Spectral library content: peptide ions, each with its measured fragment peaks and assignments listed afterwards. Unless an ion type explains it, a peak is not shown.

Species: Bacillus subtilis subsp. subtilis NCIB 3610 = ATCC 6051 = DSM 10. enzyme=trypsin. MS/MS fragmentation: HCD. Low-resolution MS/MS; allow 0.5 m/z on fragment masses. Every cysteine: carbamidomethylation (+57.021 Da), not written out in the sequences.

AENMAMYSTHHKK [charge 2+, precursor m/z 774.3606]
201.1 = 29 <b2>
275.2 = 35 <y2>
287.1 = 11 <a3>
315.2 = 100 <b3>
412.3 = 41 <y3>
413.2 = 8 <y3 iso1>
429.2 = 14 <b4-NH3>
446.2 = 12 <b4>
489.3 = 10 <a5>
517.2 = 23 <b5>
549.4 = 19 <y4>
617.5 = 9 <y10++>
737.5 = 39 <y6>
738.5 = 14 <y6 iso1>
765.5 = 15 <precursor-H2O++>
900.4 = 61 <y7>
901.4 = 12 <y7 iso1>
1031.3 = 49 <y8>
1102.5 = 69 <y9>
1103.5 = 22 <y9 iso1>
Probability: 99%